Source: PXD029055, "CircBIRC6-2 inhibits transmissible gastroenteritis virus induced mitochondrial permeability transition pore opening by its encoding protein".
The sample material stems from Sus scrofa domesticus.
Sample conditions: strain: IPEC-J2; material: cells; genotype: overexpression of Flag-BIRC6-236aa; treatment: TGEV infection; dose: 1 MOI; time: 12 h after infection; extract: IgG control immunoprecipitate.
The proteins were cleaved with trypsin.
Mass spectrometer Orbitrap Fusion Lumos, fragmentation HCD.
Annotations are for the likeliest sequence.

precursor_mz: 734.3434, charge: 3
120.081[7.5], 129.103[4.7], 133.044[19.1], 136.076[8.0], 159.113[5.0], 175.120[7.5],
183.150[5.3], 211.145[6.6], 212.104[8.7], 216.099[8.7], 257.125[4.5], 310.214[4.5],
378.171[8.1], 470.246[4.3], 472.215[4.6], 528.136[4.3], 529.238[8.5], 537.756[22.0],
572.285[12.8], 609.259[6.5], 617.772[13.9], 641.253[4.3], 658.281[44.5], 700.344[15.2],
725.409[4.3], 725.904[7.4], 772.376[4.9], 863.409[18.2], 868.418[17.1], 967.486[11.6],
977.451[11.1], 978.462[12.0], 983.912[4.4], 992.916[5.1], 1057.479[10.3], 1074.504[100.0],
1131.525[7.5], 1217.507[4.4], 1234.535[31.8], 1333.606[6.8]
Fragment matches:
- y8, 1074.504
- b5, 658.281
- y9, 1234.535
- y8²⁺, 537.756
- immonium C(cam), 133.044
- y6, 863.409
- b7, 868.418
- y5, 700.344
- y9²⁺, 617.772
- y4, 572.285
- y7 13C, 978.462
- b8, 967.486
- y7, 977.451
- internal PN, 212.104
- b2, 216.099
- y8-NH3²⁺, 529.238
- immonium Y, 136.076
- immonium F, 120.081
- y1, 175.120
- y10, 1333.606
- internal PL, 211.145
- y9-NH3²⁺, 609.259
- internal PL-CO, 183.150
- y12²⁺, 772.376
- b4, 472.215
- internal PLV, 310.214
- internal QQ, 257.125
- y9-NH3, 1217.507
- internal PLVC[+57.0215], 470.246
- b5-NH3, 641.253
Candidate sequences:
1. SQQQE[+57.0215]PLVC[+57.0215]PNYQSYFR [55%]
2. [+57.0215]-SQQQEPLVC[+57.0215]PNYQSYFR [30%]
3. something unlisted [15%]
Positional isomers that this scan does not fully resolve.